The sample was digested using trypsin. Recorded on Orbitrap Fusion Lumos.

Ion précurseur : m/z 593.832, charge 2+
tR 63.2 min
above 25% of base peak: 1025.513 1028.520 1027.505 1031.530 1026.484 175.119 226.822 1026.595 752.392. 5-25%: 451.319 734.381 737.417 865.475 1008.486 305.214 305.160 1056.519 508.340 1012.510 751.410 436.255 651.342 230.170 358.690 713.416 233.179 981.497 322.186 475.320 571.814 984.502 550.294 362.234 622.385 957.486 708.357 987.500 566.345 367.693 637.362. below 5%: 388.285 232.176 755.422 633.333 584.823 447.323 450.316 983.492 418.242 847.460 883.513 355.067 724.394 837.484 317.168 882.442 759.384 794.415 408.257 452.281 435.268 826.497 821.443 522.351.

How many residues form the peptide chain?
It has 7 residues.

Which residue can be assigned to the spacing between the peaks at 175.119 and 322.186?
Spacing 147.067 -> phenylalanine (F), residue mass 147.068.

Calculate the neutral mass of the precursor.
The neutral mass is 1185.649 Da, from (m/z − 1.00728) × 2.

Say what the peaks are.
175.119 is y1, 322.186 is y2, 435.268 is y3, 637.362 is y5, 751.410 is y6, 436.255 is b1, 550.294 is b2, 651.342 is b3, 752.392 is b4, 865.475 is b5, 305.160 is y2-NH3, 418.242 is y3-NH3, 367.693 is y6-NH3^2, 633.333 is b3-H2O, 734.381 is b4-H2O, 847.460 is b5-H2O, 408.257 is a1, 724.394 is a4, 837.484 is a5, 584.823 is prec-H2O^2, 305.214 is cleaved tag

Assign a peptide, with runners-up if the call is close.
1. [+304.2071]-MNTTLFR: confident

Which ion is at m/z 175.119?
The peak at m/z 175.119 comes from y1, that is, the last residue (R), charge 1+.

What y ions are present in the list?
y1, y2, y3, y5 and y6.